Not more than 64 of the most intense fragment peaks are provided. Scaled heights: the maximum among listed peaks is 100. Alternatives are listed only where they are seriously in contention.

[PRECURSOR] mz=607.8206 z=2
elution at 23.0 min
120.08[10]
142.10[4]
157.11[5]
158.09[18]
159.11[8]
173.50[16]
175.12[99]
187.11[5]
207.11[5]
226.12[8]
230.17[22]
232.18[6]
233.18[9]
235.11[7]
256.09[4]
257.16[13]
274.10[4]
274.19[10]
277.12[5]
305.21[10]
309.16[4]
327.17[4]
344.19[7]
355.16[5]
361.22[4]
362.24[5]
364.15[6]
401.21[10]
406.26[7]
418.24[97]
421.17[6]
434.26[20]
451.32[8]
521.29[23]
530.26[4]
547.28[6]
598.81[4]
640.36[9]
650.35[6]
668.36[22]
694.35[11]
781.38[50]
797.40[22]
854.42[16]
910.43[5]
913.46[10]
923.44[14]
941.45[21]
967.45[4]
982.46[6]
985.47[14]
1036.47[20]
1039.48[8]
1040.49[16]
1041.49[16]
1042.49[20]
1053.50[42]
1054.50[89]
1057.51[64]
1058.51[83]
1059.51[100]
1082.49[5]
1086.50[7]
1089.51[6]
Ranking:
1. (+304.21)-ESFEGSVR | near certain, 99%
Modifications: a TMTpro tag on the N-terminus
Monoisotopic mass: 1213.6264 Da
Precursor error: +0.2 ppm
Measured neutral mass: 1213.627 Da
Order not fixed by the main ion series: none
Fragment ions:
120.08[10] = imm(F)
142.10[4] = n/a
157.11[5] = y1-H2O
158.09[18] = y1-NH3
159.11[8] = internal SV-CO
173.50[16] = n/a
175.12[99] = y1
187.11[5] = internal SV
207.11[5] = internal SF-CO
226.12[8] = n/a
230.17[22] = n/a
232.18[6] = n/a
233.18[9] = n/a
235.11[7] = internal SF
256.09[4] = internal EGS-H2O
257.16[13] = y2-NH3
274.10[4] = internal EGS
274.19[10] = y2
277.12[5] = internal FE
305.21[10] = whole tag
309.16[4] = n/a
327.17[4] = n/a
344.19[7] = y3-NH3
355.16[5] = n/a
361.22[4] = y3
362.24[5] = n/a
364.15[6] = internal SFE
401.21[10] = y4-NH3
406.26[7] = a1
418.24[97] = y4
421.17[6] = internal SFEG
434.26[20] = b1
451.32[8] = n/a
521.29[23] = b2
530.26[4] = y5-NH3
547.28[6] = y5
598.81[4] = parent-H2O 2+
640.36[9] = a3
650.35[6] = b3-H2O
668.36[22] = b3
694.35[11] = y6
781.38[50] = y7
797.40[22] = b4
854.42[16] = b5
910.43[5] = n/a
913.46[10] = a6
923.44[14] = b6-H2O
941.45[21] = b6
967.45[4] = n/a
982.46[6] = n/a
985.47[14] = n/a
1036.47[20] = n/a
1039.48[8] = n/a
1040.49[16] = n/a
1041.49[16] = n/a
1042.49[20] = n/a
1053.50[42] = n/a
1054.50[89] = n/a
1057.51[64] = n/a
1058.51[83] = n/a
1059.51[100] = n/a
1082.49[5] = n/a
1086.50[7] = n/a
1089.51[6] = n/a

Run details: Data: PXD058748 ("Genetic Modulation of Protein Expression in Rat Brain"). The sample analysed here came from Rattus norvegicus. Digestion was done with trypsin. Recorded with HCD fragmentation (instrument: Orbitrap Fusion).